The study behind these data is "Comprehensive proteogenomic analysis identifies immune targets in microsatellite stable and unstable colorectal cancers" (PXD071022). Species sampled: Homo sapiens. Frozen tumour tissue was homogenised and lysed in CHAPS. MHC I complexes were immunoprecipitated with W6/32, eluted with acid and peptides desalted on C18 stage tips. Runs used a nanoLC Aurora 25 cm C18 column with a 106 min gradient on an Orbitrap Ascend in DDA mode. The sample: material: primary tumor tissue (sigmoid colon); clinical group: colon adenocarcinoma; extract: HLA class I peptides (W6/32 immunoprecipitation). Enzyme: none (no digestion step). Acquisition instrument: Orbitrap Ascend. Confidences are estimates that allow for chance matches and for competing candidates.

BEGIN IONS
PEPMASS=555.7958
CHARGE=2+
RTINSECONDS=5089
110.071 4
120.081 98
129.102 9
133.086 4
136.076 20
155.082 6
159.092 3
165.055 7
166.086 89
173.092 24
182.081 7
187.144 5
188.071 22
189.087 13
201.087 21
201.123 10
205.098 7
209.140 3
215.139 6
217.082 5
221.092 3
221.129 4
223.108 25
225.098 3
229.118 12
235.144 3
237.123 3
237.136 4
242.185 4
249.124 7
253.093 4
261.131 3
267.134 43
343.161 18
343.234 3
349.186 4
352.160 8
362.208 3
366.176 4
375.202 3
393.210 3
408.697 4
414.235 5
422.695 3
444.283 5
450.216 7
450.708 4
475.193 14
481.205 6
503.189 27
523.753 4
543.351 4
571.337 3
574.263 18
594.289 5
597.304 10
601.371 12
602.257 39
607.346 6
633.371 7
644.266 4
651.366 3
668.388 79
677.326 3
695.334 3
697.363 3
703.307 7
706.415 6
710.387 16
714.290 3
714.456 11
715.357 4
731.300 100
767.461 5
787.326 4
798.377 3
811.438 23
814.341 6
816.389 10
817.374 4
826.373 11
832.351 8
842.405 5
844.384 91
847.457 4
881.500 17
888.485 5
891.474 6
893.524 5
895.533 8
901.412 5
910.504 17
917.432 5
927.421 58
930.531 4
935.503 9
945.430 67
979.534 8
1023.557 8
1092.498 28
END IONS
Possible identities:
1) AEVTLKTYW (0.90)
PTMs: none
Matched intensity: 11%
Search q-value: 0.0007
Taxon: Homo sapiens
Neutral mass: 1109.577 Da
Annotation: 205.098 -> y1, 597.304 -> y4, 710.387 -> y5, 811.438 -> y6, 910.504 -> y7, 201.087 -> b2, 888.485 -> b8-H2O, 173.092 -> a2, 136.076 -> immonium Y, 159.092 -> immonium W
Looks chimeric with: SYDHVELTF [z=2] - 166.086 -> y1, 267.134 -> y2, 503.189 -> b4, 602.257 -> b5, 731.300 -> b6, 844.384 -> b7, 945.430 -> b8